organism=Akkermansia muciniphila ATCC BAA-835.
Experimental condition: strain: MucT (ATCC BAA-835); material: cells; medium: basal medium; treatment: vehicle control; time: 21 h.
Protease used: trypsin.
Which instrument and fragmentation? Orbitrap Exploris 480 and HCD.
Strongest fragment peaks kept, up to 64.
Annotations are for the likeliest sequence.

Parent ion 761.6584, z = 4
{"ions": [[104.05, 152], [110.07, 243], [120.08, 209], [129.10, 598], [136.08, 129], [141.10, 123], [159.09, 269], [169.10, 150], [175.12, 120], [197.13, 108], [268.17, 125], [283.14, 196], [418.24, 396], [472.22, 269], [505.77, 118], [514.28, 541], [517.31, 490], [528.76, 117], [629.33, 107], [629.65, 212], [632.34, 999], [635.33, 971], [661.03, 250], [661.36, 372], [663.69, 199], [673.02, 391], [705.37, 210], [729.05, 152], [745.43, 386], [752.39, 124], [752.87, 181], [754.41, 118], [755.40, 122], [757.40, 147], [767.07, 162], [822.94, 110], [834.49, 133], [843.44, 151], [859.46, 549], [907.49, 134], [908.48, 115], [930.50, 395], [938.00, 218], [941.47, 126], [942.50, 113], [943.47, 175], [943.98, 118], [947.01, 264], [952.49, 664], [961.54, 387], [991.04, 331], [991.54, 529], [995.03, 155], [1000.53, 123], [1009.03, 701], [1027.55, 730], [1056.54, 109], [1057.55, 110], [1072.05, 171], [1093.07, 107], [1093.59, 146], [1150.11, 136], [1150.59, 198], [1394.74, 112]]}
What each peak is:
m/z 110.07: immonium H
m/z 136.08: immonium Y
m/z 169.10: b2-NH3
m/z 175.12: y1
m/z 283.14: internal PAN
m/z 418.24: y4
m/z 505.77: y10-NH3^2
m/z 514.28: y10^2
m/z 517.31: y5
m/z 632.34: y6
m/z 635.33: b17^3
m/z 673.02: b18^3
m/z 705.37: b19^3
m/z 729.05: b20^3
m/z 745.43: y7
m/z 754.41: b13^2
m/z 757.40: prec-NH3^4
m/z 767.07: b21^3
m/z 822.94: b14^2
m/z 859.46: y8
m/z 930.50: y9
m/z 943.98: b17-NH3^2
m/z 952.49: b17^2
m/z 961.54: b9
m/z 1009.03: b18^2
m/z 1027.55: y10
m/z 1057.55: b19^2
m/z 1093.07: b20^2
Possible sequences:
* KGTLLAVYDIRYNHSGDLPANIDVGVSR: good, 90%
Formula: C134H215N39O42 | Theoretical neutral mass: 3042.5887 Da | Bonds covered: 12 of 27 | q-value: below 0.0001 | Protein match: exo-alpha-sialidase (Amuc_1835, B2UN42) | Position in protein: 343-370 | Stretches of unproven order: K1-D9, I10-N13, S15-D17, G25-S27